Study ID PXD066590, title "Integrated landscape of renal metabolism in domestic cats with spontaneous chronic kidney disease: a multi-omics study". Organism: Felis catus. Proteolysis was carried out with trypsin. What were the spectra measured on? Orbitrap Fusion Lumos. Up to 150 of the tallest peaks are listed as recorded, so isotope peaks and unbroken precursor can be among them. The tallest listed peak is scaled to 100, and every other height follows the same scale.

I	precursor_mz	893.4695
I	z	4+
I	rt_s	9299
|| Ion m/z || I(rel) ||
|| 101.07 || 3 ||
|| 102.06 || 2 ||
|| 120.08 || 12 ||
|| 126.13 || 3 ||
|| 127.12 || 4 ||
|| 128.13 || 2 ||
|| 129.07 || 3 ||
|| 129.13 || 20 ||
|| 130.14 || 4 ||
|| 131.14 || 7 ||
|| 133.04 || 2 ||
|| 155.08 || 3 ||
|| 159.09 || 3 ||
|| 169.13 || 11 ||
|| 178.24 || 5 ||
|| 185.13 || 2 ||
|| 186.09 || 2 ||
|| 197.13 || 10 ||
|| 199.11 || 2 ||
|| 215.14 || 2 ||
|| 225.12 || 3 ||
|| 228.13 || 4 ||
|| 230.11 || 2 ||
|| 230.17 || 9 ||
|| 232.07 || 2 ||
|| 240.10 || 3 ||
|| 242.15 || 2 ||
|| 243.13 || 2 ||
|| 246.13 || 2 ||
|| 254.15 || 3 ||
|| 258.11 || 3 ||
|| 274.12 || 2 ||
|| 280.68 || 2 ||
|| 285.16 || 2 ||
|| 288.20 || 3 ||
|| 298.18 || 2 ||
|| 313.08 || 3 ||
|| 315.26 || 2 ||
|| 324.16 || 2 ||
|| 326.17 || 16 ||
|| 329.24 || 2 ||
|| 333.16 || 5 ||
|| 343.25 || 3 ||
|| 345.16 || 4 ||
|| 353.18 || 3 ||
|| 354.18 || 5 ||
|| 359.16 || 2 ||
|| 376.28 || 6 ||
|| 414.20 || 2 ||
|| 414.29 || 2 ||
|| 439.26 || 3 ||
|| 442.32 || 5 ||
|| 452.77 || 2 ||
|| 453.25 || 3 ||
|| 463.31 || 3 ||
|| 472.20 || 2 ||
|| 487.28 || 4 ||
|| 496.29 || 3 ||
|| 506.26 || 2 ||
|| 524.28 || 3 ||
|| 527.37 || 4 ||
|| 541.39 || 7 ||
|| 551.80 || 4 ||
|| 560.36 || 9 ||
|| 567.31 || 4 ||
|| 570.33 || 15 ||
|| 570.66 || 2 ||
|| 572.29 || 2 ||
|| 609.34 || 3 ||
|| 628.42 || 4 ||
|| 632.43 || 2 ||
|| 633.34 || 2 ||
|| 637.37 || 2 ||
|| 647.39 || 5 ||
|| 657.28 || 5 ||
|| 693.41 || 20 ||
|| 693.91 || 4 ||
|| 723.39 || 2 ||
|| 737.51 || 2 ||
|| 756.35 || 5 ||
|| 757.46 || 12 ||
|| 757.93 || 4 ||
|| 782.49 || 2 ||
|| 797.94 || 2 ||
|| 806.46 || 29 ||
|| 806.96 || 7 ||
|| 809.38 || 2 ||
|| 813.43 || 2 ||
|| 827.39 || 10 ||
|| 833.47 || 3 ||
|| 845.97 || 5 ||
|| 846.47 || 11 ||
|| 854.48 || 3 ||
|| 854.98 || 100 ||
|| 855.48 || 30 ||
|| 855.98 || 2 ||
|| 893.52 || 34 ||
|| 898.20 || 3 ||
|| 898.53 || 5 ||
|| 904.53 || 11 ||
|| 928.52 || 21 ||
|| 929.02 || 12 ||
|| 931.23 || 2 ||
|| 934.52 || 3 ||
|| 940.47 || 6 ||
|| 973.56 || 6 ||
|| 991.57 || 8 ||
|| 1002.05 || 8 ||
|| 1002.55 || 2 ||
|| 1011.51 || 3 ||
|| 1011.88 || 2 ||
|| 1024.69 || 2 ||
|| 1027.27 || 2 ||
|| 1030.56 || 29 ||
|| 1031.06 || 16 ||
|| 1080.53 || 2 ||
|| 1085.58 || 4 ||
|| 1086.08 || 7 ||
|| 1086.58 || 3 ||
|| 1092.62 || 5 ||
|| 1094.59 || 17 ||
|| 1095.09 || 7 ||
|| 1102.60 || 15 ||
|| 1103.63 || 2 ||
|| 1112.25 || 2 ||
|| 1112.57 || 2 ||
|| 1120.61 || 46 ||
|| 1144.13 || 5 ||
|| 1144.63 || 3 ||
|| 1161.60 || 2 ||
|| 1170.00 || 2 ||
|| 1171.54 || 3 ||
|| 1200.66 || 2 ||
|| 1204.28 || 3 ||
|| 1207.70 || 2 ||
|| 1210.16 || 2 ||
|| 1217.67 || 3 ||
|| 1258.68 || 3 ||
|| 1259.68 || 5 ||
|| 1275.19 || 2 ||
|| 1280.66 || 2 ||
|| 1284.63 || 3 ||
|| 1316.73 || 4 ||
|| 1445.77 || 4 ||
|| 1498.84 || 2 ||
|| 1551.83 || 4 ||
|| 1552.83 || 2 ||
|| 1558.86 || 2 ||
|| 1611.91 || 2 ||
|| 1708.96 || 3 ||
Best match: TSDPAGQVAIAC[Carbamidomethyl]LVQGFFPPEPVRVTWSPSK[TMT6plex] [very strong, 99%]
Theoretical neutral mass: 3569.8544 Da | Error: -1.5 ppm | Backbone bonds with an ion: 22 of 30 | Observed mass: 3569.849 Da | Residues the ladder does not order: T1-A5, G6-Q7, P22-V25
Fragment assignments: 854.98: y13^2+ | 855.48: y13^2+ iso1 | 1030.56: y16^2+ | 806.46: y12^2+ | 928.52: y14^2+ | 129.13: reporter | 693.41: y10^2+ | 1094.59: y17^2+ | 326.17: internal EPV | 1031.06: y16^2+ iso1 | 570.33: y13^3+ | 929.02: y14^2+ iso1 | 120.08: imm. F | 846.47: y13-NH3^2+ | 169.13: internal PV-CO | 827.39: b9 | 197.13: internal PV | 560.36: y3 | 230.17: whole tag | 1002.05: y15^2+ | 1095.09: y17^2+ iso1 | 806.96: y12^2+ iso1 | 131.14: reporter | 1086.08: y17-NH3^2+ | 376.28: y1 | 940.47: b10 | 845.97: y13-H2O^2+ | 333.16: internal QGF | 354.18: internal PAGQ | 647.39: y4 | 657.28: b7 | 756.35: b8 | 1144.13: y18^2+ | 757.93: y11^2+ | 1085.58: y17-H2O^2+ | 693.91: y10^2+ iso1 | 127.12: reporter | 130.14: reporter | 345.16: internal IAC[Carbamidomethyl] | 228.13: internal QV | 129.07: internal AG | 1171.54: b12 | 1086.58: y17-NH3^2+ iso1 | 934.52: y6 | 1708.96: y13 | 524.28: internal PAGQVA | 1144.63: y18^2+ iso1 | 463.31: y2 | 453.25: internal PAGQV | 1284.63: b13 | 1011.51: b11 | 159.09: imm. W | 101.07: imm. Q | 126.13: reporter | 833.47: y5 | 274.12: internal C[Carbamidomethyl]L | 324.16: internal PPE | 1200.66: y19^2+ | 1611.91: y12 | 809.38: b9-H2O | 186.09: internal GQ | 570.66: y13^3+ iso1 | 102.06: imm. E | 285.16: internal GQV | 246.13: internal C[Carbamidomethyl]L-CO | 133.04: imm. C(cam) | 280.68: y3^2+ | 128.13: reporter | 855.98: y13^2+ iso2 | 232.07: internal AC[Carbamidomethyl] | 797.94: y12-NH3^2+ | 185.13: internal AI | 472.20: b5 | 1002.55: y15^2+ iso1